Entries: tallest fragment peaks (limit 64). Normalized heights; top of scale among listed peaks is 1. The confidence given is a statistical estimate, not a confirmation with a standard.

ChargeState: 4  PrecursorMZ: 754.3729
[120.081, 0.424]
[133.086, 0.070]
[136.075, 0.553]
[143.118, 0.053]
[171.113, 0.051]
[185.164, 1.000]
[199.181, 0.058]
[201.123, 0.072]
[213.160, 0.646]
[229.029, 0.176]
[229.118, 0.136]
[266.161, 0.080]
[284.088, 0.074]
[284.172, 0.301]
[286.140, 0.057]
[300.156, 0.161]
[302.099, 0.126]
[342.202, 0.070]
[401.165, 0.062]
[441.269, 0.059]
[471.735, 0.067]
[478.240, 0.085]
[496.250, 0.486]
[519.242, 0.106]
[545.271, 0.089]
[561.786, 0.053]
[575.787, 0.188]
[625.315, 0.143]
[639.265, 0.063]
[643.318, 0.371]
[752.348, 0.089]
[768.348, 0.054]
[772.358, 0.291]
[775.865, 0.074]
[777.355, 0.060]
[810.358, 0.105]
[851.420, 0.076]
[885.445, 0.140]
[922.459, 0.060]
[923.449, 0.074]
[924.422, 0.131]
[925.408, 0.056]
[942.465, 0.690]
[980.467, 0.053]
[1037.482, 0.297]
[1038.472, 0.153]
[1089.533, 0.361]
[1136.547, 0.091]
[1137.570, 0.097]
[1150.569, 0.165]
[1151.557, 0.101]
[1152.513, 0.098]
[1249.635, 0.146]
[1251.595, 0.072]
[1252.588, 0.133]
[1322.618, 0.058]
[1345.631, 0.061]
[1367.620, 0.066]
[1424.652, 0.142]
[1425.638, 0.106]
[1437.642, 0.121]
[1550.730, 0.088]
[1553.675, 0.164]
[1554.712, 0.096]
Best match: VLLDAVC(+57.02)NHLNLVEGDYFGLEFPDHK
Reliability: 99%
Modifications: carbamidomethylation on C7 | Formula: C137H204N34O41S | Precursor error: -0.6 ppm | Explained intensity: 72% | Backbone bonds with an ion: 14 of 25 | Protein: FERM, ARHGEF and pleckstrin domain-containing protein 1 (FARP1, Q9Y4F1) | Residues: 64-89 | Order not shown by the fragments: V1-L2, L3-D4, A5-N8, H9-N11, L12-V13, G19-L20, P23-D24, H25-K26
Fragment ions: 120.081 -> immonium F; 136.075 -> immonium Y; 143.118 -> internal-AV-28; 171.113 -> internal-AV; 185.164 -> a2; 201.123 -> internal-LD-28; 213.160 -> b2; 229.118 -> internal-LD; 266.161 -> y2-18; 284.088 -> internal-EGD-18; 284.172 -> y2; 286.140 -> internal-DAV; 300.156 -> internal-LDA; 302.099 -> internal-EGD; 342.202 -> internal-LLD; 401.165 -> internal-VEGD; 441.269 -> b4; 471.735 -> y8^2; 478.240 -> y4-18; 496.250 -> y4; 545.271 -> y9^2; 625.315 -> b11^2; 643.318 -> y5; 768.348 -> y13-18^2; 772.358 -> y6; 777.355 -> y13^2; 885.445 -> b8; 942.465 -> y8; 1089.533 -> y9; 1249.635 -> b11; 1251.595 -> b22-17^2; 1252.588 -> y10; 1367.620 -> y11; 1424.652 -> y12; 1553.675 -> y13

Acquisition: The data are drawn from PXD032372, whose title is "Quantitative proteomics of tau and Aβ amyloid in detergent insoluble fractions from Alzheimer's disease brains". The sample analysed here came from Homo sapiens. Sample details: material: frontal cortex; clinical group: Alzheimer's disease. Enzyme used for proteolysis: trypsin. Setup: Orbitrap Eclipse, HCD.